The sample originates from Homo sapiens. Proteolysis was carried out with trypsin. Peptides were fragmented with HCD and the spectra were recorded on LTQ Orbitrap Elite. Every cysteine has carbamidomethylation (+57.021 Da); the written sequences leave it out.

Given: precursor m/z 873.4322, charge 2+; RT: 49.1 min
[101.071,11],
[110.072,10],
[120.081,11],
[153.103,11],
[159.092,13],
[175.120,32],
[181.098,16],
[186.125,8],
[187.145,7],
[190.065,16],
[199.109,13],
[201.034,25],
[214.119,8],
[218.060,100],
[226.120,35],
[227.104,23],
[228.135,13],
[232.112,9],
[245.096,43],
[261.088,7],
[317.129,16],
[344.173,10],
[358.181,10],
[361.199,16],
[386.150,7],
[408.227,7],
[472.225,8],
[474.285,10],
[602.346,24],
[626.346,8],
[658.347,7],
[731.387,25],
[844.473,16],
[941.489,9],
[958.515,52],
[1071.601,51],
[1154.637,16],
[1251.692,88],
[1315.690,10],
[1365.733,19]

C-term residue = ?
It is arginine (R).

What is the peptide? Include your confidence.
GCVNPM[+15.9949]INIEQLWR
Confidence: confident, 99%
Other contenders: none in contention

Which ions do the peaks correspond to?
{"y1": 175.120, "y2": 361.199, "y3": 474.285, "y4": 602.346, "y5": 731.387, "y6": 844.473, "y7": 958.515, "y8": 1071.601, "y10": 1315.690, "y10 2+": 658.347, "b2": 218.060, "b3": 317.129, "y2-NH3": 344.173, "y7-NH3": 941.489, "y9-CH4SO": 1154.637, "y10-CH4SO": 1251.692, "y10-CH4SO 2+": 626.346, "y11-CH4SO": 1365.733, "a2": 190.065, "internal VN-CO": 186.125, "internal VN": 214.119, "internal IN": 228.135, "internal PM[+15.9949]": 245.096, "internal PM[+15.9949]I": 358.181, "internal NPM[+15.9949]I": 472.225, "imm. Q": 101.071, "imm. W": 159.092}

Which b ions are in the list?
b2 and b3.

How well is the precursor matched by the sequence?
The mass error is +6.3 ppm, as the calculated m/z is 873.4267.